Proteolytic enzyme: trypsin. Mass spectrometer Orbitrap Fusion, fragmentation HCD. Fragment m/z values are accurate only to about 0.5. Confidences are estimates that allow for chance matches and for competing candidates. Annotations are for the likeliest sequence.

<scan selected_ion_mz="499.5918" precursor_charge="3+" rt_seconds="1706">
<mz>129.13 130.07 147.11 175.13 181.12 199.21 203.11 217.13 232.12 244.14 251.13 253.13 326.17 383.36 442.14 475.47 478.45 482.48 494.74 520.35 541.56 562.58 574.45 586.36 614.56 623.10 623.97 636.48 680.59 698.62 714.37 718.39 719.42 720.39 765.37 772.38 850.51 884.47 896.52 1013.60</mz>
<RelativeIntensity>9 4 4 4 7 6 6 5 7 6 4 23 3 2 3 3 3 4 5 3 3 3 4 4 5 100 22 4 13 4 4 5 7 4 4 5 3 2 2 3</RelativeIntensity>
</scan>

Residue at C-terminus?
The residue is arginine (R).

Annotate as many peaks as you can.
175.13 (y1 +R) | 232.12 (y2 +G) | 181.12 (y3^2 +E) | 765.37 (y6 +EFQ) | 574.45 (y9^2 +LLR) | 623.10 (y10^2 +P) | 680.59 (y11^2 +D) | 253.13 (b2 +HD)

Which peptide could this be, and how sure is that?
1) HDPLLREFQEGR	high